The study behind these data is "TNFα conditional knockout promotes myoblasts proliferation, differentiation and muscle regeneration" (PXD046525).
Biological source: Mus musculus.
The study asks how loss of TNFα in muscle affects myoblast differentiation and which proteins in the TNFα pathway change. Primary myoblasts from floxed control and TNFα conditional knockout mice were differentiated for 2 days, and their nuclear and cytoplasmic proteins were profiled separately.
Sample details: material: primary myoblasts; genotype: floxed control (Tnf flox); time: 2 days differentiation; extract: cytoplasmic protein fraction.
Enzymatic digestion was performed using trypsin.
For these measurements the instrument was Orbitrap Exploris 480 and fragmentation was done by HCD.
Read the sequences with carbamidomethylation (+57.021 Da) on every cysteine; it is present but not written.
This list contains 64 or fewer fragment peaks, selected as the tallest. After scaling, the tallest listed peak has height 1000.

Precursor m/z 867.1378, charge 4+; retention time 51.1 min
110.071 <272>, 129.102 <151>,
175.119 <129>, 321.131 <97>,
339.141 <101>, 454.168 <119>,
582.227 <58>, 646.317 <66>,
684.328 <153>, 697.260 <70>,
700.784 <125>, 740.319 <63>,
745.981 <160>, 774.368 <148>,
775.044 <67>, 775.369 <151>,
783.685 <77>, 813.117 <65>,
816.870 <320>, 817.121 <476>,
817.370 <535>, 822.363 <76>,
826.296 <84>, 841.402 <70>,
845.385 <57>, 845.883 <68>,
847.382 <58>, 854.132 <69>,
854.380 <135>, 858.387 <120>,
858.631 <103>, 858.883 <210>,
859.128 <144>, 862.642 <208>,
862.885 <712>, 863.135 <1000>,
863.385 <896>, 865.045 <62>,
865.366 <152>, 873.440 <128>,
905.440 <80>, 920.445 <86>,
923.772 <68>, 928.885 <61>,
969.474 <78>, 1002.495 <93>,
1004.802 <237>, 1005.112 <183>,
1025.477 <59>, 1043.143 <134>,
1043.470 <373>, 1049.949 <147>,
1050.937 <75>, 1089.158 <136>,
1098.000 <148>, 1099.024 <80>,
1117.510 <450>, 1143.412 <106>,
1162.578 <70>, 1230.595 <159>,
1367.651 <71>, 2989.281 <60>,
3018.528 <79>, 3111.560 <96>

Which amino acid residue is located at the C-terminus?
That is arginine (R).

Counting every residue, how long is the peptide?
Length: 30 residues.

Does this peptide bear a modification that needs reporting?
Negative.

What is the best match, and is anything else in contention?
SNHDGADETSEKEQQEAIEHIDEVQNEIDR
Confidence: 99%

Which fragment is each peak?
  175.119 y1+
  646.317 y5+
  774.368 y6+
  873.440 y7+
  1002.495 y8+
  1117.510 y9+
  1230.595 y10+
  1367.651 y11+
  684.328 y11++
  905.440 y15++
  969.474 y16++
  1098.000 y18++
  775.044 y19+++
  923.772 y23+++
  1004.802 y26+++
  1043.143 y27+++
  816.870 y28++++
  845.385 y29++++
  339.141 b3+
  454.168 b4+
  582.227 b6+
  697.260 b7+
  826.296 b8+
  1143.412 b11+
  700.784 b13++
  928.885 b17++
  1049.949 b19++
  745.981 b20+++
  783.685 b21+++
  865.045 b23+++
  321.131 b3-H2O+
  862.642 precursor-H2O++++
  862.885 precursor-NH3++++
  110.071 Imm-H
  817.121 y28++++ 13C
  817.370 y28++++ 13C2
  863.135 precursor-NH3++++ 13C
  863.385 precursor-NH3++++ 13C2
  1043.470 y27+++ 13C